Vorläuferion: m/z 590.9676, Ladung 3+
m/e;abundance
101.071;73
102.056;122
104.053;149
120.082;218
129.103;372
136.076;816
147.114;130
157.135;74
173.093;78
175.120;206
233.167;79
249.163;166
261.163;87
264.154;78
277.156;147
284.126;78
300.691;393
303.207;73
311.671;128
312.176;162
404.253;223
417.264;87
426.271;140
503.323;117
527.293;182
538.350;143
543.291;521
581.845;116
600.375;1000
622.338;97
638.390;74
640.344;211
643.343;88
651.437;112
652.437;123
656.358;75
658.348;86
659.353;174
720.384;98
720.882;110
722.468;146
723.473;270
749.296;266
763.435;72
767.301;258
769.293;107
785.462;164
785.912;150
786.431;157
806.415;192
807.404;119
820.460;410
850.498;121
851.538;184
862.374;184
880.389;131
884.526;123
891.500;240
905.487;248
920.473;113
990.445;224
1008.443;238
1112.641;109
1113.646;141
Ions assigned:
* 147.114 = y1 +K
* 303.207 = y3 +GV
* 404.253 = y4 +T
* 503.323 = y5 +V
* 600.375 = y6 +P
* 300.691 = y6++
* 763.435 = y7 +Y
* 820.460 = y8 +G
* 891.500 = y9 +A
* 656.358 = y13++
* 720.384 = y14++ +Q
* 785.912 = y15++ +M
* 767.301 = b7
* 880.389 = b8 +L
* 1008.443 = b10 +AG
* 129.103 = y1-H2O
* 749.296 = b7-H2O
* 862.374 = b8-H2O
* 990.445 = b10-H2O
* 102.056 = a1
* 173.093 = a2
* 101.071 = imm. Q
* 104.053 = imm. M
* 136.076 = imm. Y
* 720.882 = y14++ 13C
Likeliest peptide: EAMQEGVLAGYPVTGVK with a sodium ion in place of a proton (+21.982 Da); the site is not settled - probable, 90%
Precursor neutral mass: 1769.881 Da

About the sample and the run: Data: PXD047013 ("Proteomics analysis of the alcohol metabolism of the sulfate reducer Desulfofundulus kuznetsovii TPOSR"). In terms of species, the sample is from Desulfofundulus sp. TPOSR. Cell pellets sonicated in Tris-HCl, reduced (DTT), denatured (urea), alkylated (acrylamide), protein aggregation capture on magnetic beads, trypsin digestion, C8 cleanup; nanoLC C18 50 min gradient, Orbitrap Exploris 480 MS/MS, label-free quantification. The sample: strain: TPOSR (DSM 110707); genome: GCF_011393055.1; material: cells; treatment: lactate (20 mM) as electron donor; time: mid-exponential phase. The protease here was trypsin. Peptides were fragmented with HCD and the spectra were recorded on Orbitrap Exploris 480.